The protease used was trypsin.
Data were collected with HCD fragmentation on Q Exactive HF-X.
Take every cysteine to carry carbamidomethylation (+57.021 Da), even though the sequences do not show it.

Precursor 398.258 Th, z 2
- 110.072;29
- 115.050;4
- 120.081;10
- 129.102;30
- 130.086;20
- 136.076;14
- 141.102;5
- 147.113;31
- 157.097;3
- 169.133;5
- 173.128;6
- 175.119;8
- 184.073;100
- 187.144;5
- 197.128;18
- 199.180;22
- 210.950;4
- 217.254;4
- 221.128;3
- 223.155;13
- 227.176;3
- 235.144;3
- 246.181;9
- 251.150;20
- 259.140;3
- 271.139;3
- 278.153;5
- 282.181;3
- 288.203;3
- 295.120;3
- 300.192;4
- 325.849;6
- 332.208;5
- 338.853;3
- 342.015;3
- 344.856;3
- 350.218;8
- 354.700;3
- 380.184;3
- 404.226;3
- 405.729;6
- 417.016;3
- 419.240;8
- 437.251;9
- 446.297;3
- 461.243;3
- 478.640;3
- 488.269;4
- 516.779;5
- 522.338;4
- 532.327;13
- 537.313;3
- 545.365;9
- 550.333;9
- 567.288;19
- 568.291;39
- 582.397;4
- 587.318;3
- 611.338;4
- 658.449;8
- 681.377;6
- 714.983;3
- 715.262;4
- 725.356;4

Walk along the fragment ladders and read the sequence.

The neutral mass calculated from the precursor m/z 398.258 and charge 2+ is 794.501 Da.

From the C-terminus, the y series, with water plus one proton (19.018) as its origin:
y1 147.113: +128.095 = K
y2 246.181: +99.068 = V
y4 446.297: +200.116 = possibly L/I + S, or T + V (order not shown)
y5 545.365: +99.068 = V
y6 658.449: +113.084 = L/I
MH+ minus the last y ion: 137.06 = H

b series, reading in from the N-terminus, initial value a proton (1.007):
b2 251.150: +250.143 = possibly H + L/I (order not shown)
b3 350.218: +99.068 = V
b4 437.251: +87.033 = S
b5 550.333: +113.082 = L/I
What remains between the final b ion and the whole peptide (MH+, less water)? 227.17 = possibly K + V (order not shown)

The peptide comes out as HLVSIVK, calculated mass 794.501 Da. Telling L from I takes more than these masses.

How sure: 99%
Labelled peaks:
147.11	y1
246.18	y2
446.30	y4
545.37	y5
658.45	y6
251.15	b2
350.22	b3
437.25	b4
550.33	b5
129.10	y1-H2O
130.09	y1-NH3
332.21	b3-H2O
419.24	b4-H2O
532.33	b5-H2O
223.16	a2
522.34	a5
282.18	int(LVS-H2O)
300.19	int(LVS)
110.07	immonium H